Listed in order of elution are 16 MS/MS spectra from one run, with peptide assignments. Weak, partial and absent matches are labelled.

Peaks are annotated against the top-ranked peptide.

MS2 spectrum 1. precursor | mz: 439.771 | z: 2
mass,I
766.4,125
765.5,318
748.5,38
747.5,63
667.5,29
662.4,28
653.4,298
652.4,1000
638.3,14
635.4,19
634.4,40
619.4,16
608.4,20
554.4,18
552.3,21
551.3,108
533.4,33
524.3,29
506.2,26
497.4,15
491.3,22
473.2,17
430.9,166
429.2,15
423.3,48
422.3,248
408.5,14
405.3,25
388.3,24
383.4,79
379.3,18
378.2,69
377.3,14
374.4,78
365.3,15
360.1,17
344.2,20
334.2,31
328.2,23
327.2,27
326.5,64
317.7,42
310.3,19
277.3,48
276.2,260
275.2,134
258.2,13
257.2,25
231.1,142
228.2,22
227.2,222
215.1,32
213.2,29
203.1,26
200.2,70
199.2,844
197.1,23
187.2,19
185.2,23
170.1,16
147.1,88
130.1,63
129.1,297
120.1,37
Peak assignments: 147.1 y1 +K, 275.2 y2 +K, 422.3 y3 +F, 551.3 y4 +E, 276.2 y4++, 652.4 y5 +T, 765.5 y6 +L, 227.2 b2 +LL, 328.2 b3 +T, 129.1 y1-H2O, 257.2 y2-H2O, 405.3 y3-NH3, 533.4 y4-H2O, 634.4 y5-H2O, 199.2 a2, 430.9 precursor-H2O++, 120.1 F immonium, 423.3 y3 isotope, 552.3 y4 isotope, 653.4 y5 isotope, 766.4 y6 isotope
Peptide: LLTEFKK
ID confidence: 90%
Intensity explained: 75%
Protein: Uncharacterized protein (Ccel_1170, B8I027)
Protein's organism: Ruminiclostridium cellulolyticum

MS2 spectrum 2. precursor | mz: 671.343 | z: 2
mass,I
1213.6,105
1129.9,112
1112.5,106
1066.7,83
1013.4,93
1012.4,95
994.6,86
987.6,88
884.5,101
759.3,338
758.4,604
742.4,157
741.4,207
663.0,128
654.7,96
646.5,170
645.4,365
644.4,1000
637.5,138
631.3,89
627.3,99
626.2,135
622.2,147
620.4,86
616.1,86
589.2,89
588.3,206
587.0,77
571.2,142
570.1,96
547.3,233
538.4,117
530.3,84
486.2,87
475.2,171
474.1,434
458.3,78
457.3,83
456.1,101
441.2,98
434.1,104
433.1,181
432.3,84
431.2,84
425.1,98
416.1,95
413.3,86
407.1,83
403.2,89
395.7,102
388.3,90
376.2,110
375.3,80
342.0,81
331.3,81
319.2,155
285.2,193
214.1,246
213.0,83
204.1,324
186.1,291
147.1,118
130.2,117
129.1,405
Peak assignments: none made
Peptide: no peptide assigned

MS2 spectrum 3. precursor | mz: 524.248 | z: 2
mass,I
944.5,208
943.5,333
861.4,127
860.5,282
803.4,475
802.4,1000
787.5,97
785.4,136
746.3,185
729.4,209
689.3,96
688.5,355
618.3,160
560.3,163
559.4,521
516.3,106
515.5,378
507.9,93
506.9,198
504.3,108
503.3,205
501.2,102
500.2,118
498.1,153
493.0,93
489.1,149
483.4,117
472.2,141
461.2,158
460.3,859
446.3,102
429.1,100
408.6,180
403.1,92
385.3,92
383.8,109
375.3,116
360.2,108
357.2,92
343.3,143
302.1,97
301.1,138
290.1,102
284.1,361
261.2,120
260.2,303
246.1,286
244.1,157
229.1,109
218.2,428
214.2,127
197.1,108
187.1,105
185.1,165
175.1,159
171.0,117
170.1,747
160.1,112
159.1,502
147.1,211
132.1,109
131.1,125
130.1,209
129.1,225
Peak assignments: 175.1 y1 +R, 290.1 y2 +D, 460.3 y4 +GI, 559.4 y5 +V, 688.5 y6 +E, 802.4 y7 +N, 246.1 b2 +NM, 360.2 b3 +N, 489.1 b4 +E, 785.4 y7-NH3, 229.1 b2-NH3, 472.2 b4-NH3, 218.2 a2, 515.5 precursor-H2O++, 461.2 y4 isotope, 560.3 y5 isotope, 689.3 y6 isotope, 803.4 y7 isotope
Peptide: NMNEVGIDR
ID confidence: 99%
Intensity explained: 41%
Protein: Amidohydrolase 2 (Ccel_0547, B8I6N7)
Protein's organism: Ruminiclostridium cellulolyticum

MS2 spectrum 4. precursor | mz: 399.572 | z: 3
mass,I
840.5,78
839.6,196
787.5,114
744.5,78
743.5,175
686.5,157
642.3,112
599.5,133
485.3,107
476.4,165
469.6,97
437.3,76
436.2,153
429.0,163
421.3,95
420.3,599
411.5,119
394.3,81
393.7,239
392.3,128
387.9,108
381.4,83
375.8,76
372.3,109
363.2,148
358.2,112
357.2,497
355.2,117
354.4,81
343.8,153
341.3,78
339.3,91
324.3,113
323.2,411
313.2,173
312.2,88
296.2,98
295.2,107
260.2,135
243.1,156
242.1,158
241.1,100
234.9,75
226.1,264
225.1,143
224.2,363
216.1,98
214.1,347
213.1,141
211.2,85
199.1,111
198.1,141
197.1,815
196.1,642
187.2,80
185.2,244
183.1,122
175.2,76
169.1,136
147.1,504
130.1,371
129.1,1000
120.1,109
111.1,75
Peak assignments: 147.1 y1 +K, 260.2 y2 +L, 129.1 y1-H2O, 226.1 b2-NH3, 357.2 b3 or y9+++, 393.7 precursor-H2O+++
Peptide: QNNEKPIILK
ID confidence: 55%

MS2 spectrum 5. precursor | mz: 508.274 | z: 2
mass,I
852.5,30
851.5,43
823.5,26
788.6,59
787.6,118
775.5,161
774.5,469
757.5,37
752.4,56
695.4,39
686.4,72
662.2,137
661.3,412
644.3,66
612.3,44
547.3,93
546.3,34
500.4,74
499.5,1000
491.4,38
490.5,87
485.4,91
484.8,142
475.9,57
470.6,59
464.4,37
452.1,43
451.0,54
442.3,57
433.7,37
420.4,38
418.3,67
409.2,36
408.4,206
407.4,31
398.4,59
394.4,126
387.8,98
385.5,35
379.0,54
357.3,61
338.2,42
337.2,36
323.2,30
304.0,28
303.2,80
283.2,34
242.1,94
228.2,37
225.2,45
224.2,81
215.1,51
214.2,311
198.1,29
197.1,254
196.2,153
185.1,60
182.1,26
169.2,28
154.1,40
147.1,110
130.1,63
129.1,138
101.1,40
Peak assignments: none made
Peptide: no peptide assigned

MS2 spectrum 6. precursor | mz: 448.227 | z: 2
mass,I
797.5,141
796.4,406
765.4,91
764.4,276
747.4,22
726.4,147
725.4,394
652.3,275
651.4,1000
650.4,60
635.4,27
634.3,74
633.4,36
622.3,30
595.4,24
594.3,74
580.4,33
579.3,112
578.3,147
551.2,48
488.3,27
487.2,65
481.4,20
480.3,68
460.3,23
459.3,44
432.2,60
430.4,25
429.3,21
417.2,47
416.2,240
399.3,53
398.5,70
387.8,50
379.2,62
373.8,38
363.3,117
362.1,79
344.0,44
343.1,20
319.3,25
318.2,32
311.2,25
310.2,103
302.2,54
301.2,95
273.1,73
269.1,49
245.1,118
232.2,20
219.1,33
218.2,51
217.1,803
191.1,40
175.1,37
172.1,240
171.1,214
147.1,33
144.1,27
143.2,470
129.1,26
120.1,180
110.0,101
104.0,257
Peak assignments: 175.1 y1 +R, 232.2 y2 +G, 379.2 y3 +F, 480.3 y4 +T, 594.3 y5 +N, 651.4 y6 +G, 764.4 y7 +L, 245.1 b2 +ML, 416.2 b4 +GN, 633.4 y6-H2O, 634.3 y6-NH3, 747.4 y7-NH3, 399.3 b4-NH3, 217.1 a2, 120.1 F immonium, 417.2 b4 isotope, 481.4 y4 isotope, 595.4 y5 isotope, 635.4 y6-NH3 isotope, 652.3 y6 isotope, 765.4 y7 isotope
Peptide: MLGNTFGR
ID confidence: 98%
Intensity explained: 46%
Protein: Chorismate synthase (aroC, B8I5M1)
Protein's organism: Ruminiclostridium cellulolyticum

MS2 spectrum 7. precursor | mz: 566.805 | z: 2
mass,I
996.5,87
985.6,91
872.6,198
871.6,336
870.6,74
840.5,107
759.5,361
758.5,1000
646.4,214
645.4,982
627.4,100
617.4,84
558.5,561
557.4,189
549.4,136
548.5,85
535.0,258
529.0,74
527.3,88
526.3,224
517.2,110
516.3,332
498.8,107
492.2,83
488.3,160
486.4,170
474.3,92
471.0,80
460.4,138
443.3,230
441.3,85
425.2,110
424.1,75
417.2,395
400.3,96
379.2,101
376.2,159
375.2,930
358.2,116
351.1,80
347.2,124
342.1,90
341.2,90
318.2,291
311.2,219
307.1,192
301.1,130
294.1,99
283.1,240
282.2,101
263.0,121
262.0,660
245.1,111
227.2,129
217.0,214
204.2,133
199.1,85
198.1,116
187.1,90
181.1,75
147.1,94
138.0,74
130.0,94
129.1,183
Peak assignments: 147.1 y1 +K, 204.2 y2 +G, 318.2 y3 +N, 417.2 y4 +V, 516.3 y5 +V, 645.4 y6 +E, 758.5 y7 +I, 871.6 y8 +L, 985.6 y9 +N, 262.0 b2 +M[Oxidation]N, 375.2 b3 +L, 488.3 b4 +I, 617.4 b5 +E, 129.1 y1-H2O, 187.1 y2-NH3, 301.1 y3-NH3, 400.3 y4-NH3, 627.4 y6-H2O, 245.1 b2-NH3, 358.2 b3-NH3, 347.2 a3, 376.2 b3 isotope, 517.2 y5 isotope, 646.4 y6 isotope, 759.5 y7 isotope, 872.6 y8 isotope
Peptide: M[Oxidation]NLIEVVNGK
ID confidence: 99%
Intensity explained: 59%
Protein: Shikimate dehydrogenase (NADP(+)) (aroE, B8I7B9)
Protein's organism: Ruminiclostridium cellulolyticum

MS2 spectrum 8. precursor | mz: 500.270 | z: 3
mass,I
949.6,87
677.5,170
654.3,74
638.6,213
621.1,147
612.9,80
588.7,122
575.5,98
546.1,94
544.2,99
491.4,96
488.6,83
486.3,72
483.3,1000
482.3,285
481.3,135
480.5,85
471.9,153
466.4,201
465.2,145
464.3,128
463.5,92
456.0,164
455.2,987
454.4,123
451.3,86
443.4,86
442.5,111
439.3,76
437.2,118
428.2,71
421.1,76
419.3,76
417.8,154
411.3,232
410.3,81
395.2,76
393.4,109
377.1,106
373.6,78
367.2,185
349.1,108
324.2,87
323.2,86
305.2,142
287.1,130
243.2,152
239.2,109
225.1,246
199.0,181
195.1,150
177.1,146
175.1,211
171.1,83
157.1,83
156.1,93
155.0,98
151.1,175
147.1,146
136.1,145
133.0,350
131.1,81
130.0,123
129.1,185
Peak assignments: none made
Peptide: none found

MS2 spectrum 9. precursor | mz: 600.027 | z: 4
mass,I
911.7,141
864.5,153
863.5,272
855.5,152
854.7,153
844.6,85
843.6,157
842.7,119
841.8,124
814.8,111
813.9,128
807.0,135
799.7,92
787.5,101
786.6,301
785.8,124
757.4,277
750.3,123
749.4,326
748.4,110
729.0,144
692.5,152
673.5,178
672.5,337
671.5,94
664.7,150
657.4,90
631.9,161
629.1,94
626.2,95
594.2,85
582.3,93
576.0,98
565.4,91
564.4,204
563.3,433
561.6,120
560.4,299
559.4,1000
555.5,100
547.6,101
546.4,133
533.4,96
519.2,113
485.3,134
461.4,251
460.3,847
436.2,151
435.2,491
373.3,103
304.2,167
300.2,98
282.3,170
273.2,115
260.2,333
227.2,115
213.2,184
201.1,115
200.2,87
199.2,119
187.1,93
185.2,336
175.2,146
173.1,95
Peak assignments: none made
Peptide: none found

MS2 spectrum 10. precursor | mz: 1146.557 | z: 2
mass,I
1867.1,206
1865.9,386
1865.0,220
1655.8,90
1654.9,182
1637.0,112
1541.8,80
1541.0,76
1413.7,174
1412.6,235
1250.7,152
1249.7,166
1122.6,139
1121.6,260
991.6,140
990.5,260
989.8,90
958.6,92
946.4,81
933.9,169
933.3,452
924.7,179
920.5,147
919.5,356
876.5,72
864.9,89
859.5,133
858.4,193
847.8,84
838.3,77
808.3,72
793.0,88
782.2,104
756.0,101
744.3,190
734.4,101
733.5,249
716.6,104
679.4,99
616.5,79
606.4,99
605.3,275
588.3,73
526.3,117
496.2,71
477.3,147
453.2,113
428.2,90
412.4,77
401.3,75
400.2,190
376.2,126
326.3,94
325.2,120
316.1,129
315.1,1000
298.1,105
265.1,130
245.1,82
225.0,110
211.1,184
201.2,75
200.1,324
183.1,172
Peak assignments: 376.2 y4, 477.3 y5 +T, 605.3 y7 +GA, 733.5 y8 +Q, 919.5 y9 +W, 990.5 y10 +A, 496.2 y10++, 1121.6 y11 +M, 1249.7 y12 +Q, 1412.6 y13 +Y, 1541.0 y14 +Q, 1654.9 y15 +N, 1865.0 y17 +PI, 933.3 y17++, 989.8 y18++ +I, 200.1 b2 +AQ, 315.1 b3 +D, 428.2 b4 +I, 588.3 y7-NH3, 616.5 y12-H2O++, 183.1 b2-NH3, 298.1 b3-NH3, 1541.8 b13-H2O, 400.2 a4, 606.4 y7 isotope, 920.5 y9 isotope, 991.6 y10 isotope, 1122.6 y11 isotope, 1250.7 y12 isotope, 1413.7 y13 isotope, 1655.8 y15 isotope
Peptide: AQDIPINQYQMAWQGATGTAK
ID confidence: 99%
Intensity explained: 61%
Protein: Beta-xylanase (Ccel_2320, B8I5C0)
Protein's organism: Ruminiclostridium cellulolyticum

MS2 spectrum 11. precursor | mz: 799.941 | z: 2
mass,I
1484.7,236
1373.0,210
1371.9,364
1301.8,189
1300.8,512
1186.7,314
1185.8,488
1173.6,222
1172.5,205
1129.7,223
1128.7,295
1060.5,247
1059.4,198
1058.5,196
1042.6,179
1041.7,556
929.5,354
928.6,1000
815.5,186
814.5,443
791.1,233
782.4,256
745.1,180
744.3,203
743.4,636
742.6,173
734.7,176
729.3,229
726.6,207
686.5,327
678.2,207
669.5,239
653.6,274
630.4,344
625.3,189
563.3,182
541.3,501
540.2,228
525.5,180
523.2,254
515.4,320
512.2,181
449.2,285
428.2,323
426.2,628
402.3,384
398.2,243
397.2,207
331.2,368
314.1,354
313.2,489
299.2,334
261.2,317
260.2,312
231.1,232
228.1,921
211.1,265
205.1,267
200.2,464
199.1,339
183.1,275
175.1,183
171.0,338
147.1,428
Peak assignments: none made
Peptide: none found

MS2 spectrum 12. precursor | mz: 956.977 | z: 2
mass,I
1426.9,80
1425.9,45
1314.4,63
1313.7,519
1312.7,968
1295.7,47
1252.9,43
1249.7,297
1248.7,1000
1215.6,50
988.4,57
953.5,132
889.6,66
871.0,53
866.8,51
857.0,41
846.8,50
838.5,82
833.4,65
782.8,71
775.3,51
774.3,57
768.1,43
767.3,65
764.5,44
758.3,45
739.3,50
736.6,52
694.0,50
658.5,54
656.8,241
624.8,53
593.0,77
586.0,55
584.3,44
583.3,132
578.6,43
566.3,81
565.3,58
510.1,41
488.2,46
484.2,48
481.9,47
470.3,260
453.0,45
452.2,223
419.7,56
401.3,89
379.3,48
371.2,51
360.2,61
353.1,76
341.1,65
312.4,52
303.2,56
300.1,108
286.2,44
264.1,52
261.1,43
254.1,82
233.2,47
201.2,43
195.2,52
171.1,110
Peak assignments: 303.2 y3 +GAR, 838.5 y7, 953.5 y8 +D, 1215.6 y10 +YV, 1312.7 y11 +P, 656.8 y11++, 171.1 b2 +AV, 300.1 b3 +E, 401.3 b4 +T, 488.2 b5 +S, 286.2 y3-NH3, 1295.7 y11-NH3, 470.3 b5-H2O, 583.3 b6-H2O, 584.3 b6-H2O isotope, 1313.7 y11 isotope
Peptide: AVETSIPYVDM[Oxidation]FQIGAR
ID confidence: 99%
Intensity explained: 42%
Protein: Phospho-2-dehydro-3-deoxyheptonate aldolase (Ccel_2880, B8I874)
Protein's organism: Ruminiclostridium cellulolyticum

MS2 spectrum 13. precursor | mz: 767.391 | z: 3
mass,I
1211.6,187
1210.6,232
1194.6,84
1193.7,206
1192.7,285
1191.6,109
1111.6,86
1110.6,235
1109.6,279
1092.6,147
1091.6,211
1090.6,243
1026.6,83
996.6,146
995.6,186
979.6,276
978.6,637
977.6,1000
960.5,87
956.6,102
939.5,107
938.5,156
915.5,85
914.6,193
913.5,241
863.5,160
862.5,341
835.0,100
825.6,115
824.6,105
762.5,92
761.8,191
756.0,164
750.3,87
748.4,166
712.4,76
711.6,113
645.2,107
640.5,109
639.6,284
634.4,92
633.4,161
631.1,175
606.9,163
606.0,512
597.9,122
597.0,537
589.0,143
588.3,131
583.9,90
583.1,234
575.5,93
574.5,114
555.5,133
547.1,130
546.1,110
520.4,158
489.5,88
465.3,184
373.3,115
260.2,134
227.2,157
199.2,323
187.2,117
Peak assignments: none made
Peptide: unidentified

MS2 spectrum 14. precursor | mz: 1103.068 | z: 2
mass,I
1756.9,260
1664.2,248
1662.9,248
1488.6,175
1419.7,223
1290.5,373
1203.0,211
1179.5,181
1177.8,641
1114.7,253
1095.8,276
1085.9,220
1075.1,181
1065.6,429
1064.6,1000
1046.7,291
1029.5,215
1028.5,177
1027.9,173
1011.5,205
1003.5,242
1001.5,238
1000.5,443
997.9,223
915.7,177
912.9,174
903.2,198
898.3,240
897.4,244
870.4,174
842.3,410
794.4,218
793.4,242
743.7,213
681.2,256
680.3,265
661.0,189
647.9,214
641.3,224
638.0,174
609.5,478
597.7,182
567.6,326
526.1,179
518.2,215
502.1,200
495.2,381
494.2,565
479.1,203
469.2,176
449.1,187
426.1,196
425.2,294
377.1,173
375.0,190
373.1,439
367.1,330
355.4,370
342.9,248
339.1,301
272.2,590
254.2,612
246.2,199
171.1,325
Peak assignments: 494.2 y4, 609.5 y5 +D, 680.3 y6 +A, 793.4 y7 +I, 1064.6 y10 +GTL, 1177.8 y11 +I, 1290.5 y12 +L, 1419.7 y13 +E, 1662.9 y15 +NE, 171.1 b2 +VA, 272.2 b3 +T, 915.7 b9, 1028.5 b10 +L, 254.2 b3-H2O, 897.4 b9-H2O, 1011.5 b10-NH3, 1065.6 y10 isotope
Peptide: VATISANEELIGTLIADAM[Oxidation]EK
ID confidence: 99%
Intensity explained: 38%

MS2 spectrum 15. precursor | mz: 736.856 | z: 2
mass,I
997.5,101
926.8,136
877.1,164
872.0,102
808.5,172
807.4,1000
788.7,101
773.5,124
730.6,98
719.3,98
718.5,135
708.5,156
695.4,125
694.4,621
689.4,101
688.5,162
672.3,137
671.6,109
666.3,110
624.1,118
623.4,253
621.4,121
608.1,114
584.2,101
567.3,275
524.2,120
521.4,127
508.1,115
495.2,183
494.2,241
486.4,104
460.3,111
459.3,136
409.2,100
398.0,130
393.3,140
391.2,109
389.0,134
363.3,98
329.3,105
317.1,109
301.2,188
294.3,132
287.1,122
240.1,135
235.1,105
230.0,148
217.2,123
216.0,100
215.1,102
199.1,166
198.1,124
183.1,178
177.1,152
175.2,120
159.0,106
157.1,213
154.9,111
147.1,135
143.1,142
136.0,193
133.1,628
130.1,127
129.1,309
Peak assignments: none made
Peptide: no peptide assigned

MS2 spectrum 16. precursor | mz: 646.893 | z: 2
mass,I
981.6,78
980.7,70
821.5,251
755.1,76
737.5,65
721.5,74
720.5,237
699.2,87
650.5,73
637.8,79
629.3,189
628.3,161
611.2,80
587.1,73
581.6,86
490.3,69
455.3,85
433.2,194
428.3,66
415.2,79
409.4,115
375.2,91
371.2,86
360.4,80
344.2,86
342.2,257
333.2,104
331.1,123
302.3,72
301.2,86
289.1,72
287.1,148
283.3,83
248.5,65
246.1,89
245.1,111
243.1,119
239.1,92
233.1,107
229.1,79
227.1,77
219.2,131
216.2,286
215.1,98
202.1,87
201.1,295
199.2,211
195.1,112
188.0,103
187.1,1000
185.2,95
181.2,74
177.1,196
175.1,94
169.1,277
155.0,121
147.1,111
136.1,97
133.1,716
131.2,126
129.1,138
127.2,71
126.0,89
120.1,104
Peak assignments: none made
Peptide: not identified

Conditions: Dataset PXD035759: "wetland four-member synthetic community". A four-species synthetic wetland community (cellulolytic fermenter, sulfate reducer, hydrogenotrophic and acetoclastic methanogens) was grown on cellulose for 7 days, with or without daily sulfate addition, to study cross-feeding and the response to sulfate intrusion. Recorded for this sample: organism: Ruminiclostridium cellulolyticum + Desulfovibrio vulgaris + Methanospirillum hungatei + Methanosaeta concilii; strain: H10 + Hildenborough + JF-1 + GP6; material: cells (quad-culture cell pellet); medium: modified VM medium with 10 g/L cellulose. The digesting enzyme was trypsin. Instrument: LTQ Orbitrap Elite (fragmentation by HCD). MS2 resolution: low (0.5 m/z tolerance).